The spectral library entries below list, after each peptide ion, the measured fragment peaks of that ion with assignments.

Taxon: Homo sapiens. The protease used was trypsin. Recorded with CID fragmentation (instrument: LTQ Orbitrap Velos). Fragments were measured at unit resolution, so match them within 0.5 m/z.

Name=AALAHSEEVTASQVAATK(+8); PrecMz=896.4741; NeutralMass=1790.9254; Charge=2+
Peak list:
398.32 <13> [y4]
464.29 <33> [b5]
525.00 <20>
542.45 <16>
551.26 <15> [b6]
641.32 <15>
681.48 <19>
691.37 <13>
698.34 <16>
706.39 <13>
712.44 <25> [y7]
714.95 <20>
733.28 <23> [y14²⁺ or b15²⁺]
735.48 <14>
739.56 <16>
745.42 <100>
759.71 <29>
762.34 <14>
773.52 <16>
780.30 <22>
796.29 <20>
799.77 <100>
809.25 <28> [b8]
823.64 <24>
826.59 <22>
831.97 <15>
833.60 <75>
834.38 <66>
835.53 <17>
839.59 <27>
843.24 <13>
844.14 <21>
861.41 <17>
862.65 <22>
866.46 <28> [y9-H2O]
867.30 <29>
908.40 <24> [b9]
914.84 <18>
934.97 <30>
935.94 <29>
983.46 <28> [y10]
992.47 <60>
998.58 <17>
1006.74 <29>
1009.45 <13> [b10]
1015.69 <38>
1016.51 <85>
1071.01 <16>
1088.61 <17>
1108.24 <14>
1112.65 <16> [y11]
1113.37 <26>
1144.06 <19>
1149.43 <14> [b12-H2O]
1241.52 <17> [y12]
1295.56 <22> [b13]
1310.51 <37>
1328.65 <34> [y13]
1329.53 <40>
1330.30 <14>
1465.55 <43> [y14]
1466.55 <21> [y14 iso1]
1536.55 <21> [b16 or y15]
1537.51 <14>
Estimated confidence: 99%

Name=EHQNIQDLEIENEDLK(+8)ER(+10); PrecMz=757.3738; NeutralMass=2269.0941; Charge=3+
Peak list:
249.19 <25> [b2-H2O]
377.38 <18>
450.28 <16> [y3]
491.29 <31>
563.32 <36> [y4]
564.38 <16> [y4 iso1]
581.96 <35>
582.94 <21>
604.20 <52>
605.27 <22>
629.33 <16>
637.48 <17>
639.85 <23>
649.67 <87>
678.38 <41> [y5]
702.61 <16>
703.59 <40> [y11²⁺]
704.60 <39>
705.42 <23>
708.97 <22>
712.16 <27>
714.62 <40> [y17³⁺]
715.44 <19>
718.22 <40>
721.68 <36>
722.50 <35>
730.51 <23>
785.51 <19>
807.44 <24> [y6]
815.74 <25>
816.57 <60>
824.73 <45> [y13²⁺]
825.61 <36>
830.42 <21>
847.34 <37> [b7-H2O]
848.38 <22>
863.27 <16>
881.71 <44> [y14²⁺]
886.49 <44>
904.22 <23>
905.37 <16>
909.64 <16>
921.51 <66> [y7]
922.52 <20> [y7 iso1]
930.12 <28>
938.36 <70> [y15²⁺]
939.16 <48>
940.18 <16>
960.44 <23> [b8-H2O]
993.36 <46>
994.21 <100>
999.54 <22>
1002.71 <97> [y16²⁺]
1003.43 <30>
1032.62 <19>
1033.54 <25> [y8-NH3]
1034.60 <21>
1049.49 <18>
1050.50 <70> [y8]
1051.48 <23> [y8 iso1]
1089.49 <30> [b9-H2O]
1090.48 <21> [b9-H2O iso1]
1163.58 <28> [y9]
1292.66 <17> [y10]
Estimated confidence: 99%